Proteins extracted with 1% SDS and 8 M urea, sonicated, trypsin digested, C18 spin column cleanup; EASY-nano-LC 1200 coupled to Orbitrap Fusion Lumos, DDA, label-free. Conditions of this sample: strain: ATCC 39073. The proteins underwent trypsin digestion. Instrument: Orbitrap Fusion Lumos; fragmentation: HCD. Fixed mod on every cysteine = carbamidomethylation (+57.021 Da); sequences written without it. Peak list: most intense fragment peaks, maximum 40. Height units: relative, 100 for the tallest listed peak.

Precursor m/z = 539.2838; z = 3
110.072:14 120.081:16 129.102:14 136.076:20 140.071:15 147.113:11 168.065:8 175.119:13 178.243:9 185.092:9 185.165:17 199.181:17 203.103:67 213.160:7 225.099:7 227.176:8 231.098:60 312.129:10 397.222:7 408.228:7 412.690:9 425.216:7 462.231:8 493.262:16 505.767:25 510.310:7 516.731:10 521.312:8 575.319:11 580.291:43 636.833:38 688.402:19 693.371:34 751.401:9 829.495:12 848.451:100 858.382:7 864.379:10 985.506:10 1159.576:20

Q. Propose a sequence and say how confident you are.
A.
1. TEIISSHPTELGGFK [0.99]

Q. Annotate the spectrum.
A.
110.072	Imm-H
120.081	Imm-F
129.102	y1-18
147.113	y1
199.181	int(II-28)
203.103	a2
225.099	int(SH)
227.176	int(II)
231.098	b2
312.129	int(SSH)
408.228	y4
425.216	int(ISSH)
493.262	y9^2+
521.312	y5
580.291	y11^2+
636.833	y12^2+
693.371	y13^2+
751.401	y7
848.451	y8
985.506	y9
1159.576	y11

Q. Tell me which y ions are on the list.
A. y1, y4, y5, y7, y8, y9, y11, y12 and y13.

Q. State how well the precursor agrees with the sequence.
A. We calculate m/z 539.2824, so the error is +2.6 ppm.

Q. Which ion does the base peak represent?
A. Ion y8 is the peak at m/z 848.451: the last 8 residues (PTELGGFK), charge 1+.

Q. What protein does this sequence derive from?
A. Peptide chain release factor 1 (prfA, Q2RFW0), residues 145 to 159.